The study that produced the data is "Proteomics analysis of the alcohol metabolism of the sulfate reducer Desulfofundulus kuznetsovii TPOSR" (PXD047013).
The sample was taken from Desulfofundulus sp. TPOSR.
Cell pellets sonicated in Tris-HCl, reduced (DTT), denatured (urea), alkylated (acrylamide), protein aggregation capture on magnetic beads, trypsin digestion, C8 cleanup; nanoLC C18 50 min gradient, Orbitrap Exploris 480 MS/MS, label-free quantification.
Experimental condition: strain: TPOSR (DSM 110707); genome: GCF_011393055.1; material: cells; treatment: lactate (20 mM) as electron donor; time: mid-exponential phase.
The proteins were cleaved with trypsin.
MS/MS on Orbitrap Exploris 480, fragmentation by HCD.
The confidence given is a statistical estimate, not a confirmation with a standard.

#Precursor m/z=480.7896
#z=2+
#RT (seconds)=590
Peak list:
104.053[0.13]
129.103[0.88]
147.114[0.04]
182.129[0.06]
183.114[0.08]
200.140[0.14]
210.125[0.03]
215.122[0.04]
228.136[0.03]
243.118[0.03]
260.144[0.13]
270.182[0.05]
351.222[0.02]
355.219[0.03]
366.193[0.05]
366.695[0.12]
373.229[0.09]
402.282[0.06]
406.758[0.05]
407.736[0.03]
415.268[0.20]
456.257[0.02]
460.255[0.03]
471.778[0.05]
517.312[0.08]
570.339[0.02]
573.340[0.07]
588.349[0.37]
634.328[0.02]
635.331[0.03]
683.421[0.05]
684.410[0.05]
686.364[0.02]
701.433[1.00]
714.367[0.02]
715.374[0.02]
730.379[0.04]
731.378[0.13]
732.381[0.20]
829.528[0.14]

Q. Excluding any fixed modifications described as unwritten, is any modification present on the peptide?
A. No modifications to list.

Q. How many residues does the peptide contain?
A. It contains 8 residues.

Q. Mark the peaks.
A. 147.114 -> y1 +K, 402.282 -> y3 +RV, 517.312 -> y4 +D, 588.349 -> y5 +A, 701.433 -> y6 +L, 351.222 -> y6++, 829.528 -> y7 +K, 415.268 -> y7++, 260.144 -> b2 +MK, 373.229 -> b3 +L, 407.736 -> b7++, 129.103 -> y1-H2O, 570.339 -> y5-H2O, 683.421 -> y6-H2O, 684.410 -> y6-NH3, 406.758 -> y7-NH3++, 243.118 -> b2-NH3, 355.219 -> b3-H2O, 456.257 -> internal-LADR, 104.053 -> immonium M

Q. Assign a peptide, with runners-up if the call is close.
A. MKLADRVK [very strong]

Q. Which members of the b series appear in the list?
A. b2, b3 and b7.

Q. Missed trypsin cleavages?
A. Cleavage did not occur after K2 and R6; the total is 2.

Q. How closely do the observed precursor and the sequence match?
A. m/z calculated: 480.7866. Resulting error: +6.3 ppm.

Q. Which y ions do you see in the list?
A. y1, y3, y4, y5, y6 and y7.